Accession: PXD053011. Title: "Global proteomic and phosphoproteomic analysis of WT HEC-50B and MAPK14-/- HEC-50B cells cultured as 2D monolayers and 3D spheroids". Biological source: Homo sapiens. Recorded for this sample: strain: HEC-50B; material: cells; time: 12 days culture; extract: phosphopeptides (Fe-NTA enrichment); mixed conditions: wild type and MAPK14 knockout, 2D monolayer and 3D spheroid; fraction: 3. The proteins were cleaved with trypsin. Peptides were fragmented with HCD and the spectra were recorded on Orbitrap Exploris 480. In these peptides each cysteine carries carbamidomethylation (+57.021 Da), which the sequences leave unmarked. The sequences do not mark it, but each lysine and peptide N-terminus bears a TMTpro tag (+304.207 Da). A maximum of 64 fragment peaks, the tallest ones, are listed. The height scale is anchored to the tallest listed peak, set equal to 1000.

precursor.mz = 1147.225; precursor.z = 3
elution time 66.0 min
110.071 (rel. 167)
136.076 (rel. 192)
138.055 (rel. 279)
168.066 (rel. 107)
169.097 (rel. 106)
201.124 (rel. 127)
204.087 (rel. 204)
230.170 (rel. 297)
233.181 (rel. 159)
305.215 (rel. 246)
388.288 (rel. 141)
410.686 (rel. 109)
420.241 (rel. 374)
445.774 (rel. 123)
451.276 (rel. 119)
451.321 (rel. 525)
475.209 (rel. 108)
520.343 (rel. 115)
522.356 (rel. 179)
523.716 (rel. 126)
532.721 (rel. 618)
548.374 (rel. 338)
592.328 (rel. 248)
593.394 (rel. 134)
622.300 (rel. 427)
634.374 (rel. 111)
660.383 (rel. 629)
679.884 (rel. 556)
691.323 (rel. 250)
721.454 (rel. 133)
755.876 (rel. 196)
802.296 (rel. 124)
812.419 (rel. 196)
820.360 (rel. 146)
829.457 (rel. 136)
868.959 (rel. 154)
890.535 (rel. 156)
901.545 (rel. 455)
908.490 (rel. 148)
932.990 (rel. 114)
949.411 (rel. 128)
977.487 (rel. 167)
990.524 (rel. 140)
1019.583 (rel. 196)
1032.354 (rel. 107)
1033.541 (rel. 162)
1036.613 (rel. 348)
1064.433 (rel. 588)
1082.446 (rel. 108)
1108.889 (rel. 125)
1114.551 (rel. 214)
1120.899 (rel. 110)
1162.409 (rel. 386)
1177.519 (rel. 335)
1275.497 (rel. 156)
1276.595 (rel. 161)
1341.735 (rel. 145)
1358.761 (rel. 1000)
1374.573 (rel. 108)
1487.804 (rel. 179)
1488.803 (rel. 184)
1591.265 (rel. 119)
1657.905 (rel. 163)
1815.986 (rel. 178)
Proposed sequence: DSDS[+79.9663]EEDLVSYGTGLEPLEEGERPK (prob. 90%)
Explained intensity: 54%; From protein: G patch domain-containing protein 1 (GPATCH1, Q9BRR8); Protein positions: 5-29; Observed mass: 3438.653 Da
What each peak is:
imm. Y 136.076
tag ion 305.215
b1 420.241
y5^2+ 445.774
y1 451.321
y2 548.374
b3 622.300
y9^2+ 679.884
b4-H3PO4 691.323
b5-H3PO4 820.360
y12^2+ 829.457
y5 890.535
y14^2+ 908.490
b6-H3PO4 949.411
y6 1019.583
y16^2+ 1033.541
b7-H3PO4 1064.433
parent-H3PO4^3+ 1114.551
b7 1162.409
b8-H3PO4 1177.519
b8 1275.497
b9-H3PO4 1276.595
y9-NH3 1341.735
y9 1358.761
b9 1374.573
y10 1487.804
y10 M+1 1488.803
y12 1657.905
y14 1815.986